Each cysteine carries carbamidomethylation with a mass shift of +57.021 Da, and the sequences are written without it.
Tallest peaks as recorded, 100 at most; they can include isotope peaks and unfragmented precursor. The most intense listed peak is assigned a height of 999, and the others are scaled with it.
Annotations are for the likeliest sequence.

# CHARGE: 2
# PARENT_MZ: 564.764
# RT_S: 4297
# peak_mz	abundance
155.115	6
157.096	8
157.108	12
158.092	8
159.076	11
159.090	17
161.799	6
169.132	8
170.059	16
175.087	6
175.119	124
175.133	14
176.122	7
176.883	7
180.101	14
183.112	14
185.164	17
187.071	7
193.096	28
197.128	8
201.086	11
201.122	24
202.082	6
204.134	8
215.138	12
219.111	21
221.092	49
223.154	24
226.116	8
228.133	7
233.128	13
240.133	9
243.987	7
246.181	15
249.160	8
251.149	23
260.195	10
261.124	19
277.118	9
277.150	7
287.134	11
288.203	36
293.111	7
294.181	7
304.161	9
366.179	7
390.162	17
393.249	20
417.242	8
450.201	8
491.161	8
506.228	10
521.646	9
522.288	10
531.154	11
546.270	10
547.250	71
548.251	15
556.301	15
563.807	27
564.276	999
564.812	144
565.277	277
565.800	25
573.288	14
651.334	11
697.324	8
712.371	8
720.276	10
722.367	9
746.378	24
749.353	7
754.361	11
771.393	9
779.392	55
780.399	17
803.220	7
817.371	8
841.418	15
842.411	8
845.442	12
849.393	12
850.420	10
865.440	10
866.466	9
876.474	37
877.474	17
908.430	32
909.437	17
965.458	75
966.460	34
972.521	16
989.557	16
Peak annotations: 193.10 -> a(2); 221.09 -> b(2); 246.18 -> y(2); 393.25 -> y(3); 522.29 -> y(4); 651.33 -> y(5); 722.37 -> y(6); 779.39 -> y(7); 780.40 -> y(7) M+1; 908.43 -> y(8); 909.44 -> y(8) M+1; 965.46 -> y(9); 966.46 -> y(9) M+1
Proposed sequence: YGEGAEEFVK
ID confidence: 0.99
Mods: none | Formula: C51H73N11O18 | Theoretical neutral mass: 1127.5135 Da | Matched intensity: 13% | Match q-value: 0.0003 | Neutral mass: 1127.513 Da | Peptide ends: one end was not made by the enzyme

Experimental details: Source species: Aquifex aeolicus. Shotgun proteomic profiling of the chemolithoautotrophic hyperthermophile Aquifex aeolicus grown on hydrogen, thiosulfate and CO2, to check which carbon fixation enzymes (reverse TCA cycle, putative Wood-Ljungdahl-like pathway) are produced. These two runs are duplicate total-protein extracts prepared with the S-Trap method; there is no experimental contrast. The sample: strain: VF5; material: cells; medium: SME mineral medium with thiosulfate under H2/CO2; time: late exponential phase; extract: total protein extract (5% SDS), S-Trap digestion. Digested with trypsin. The mass spectrometer used was Q Exactive, with HCD as the fragmentation method.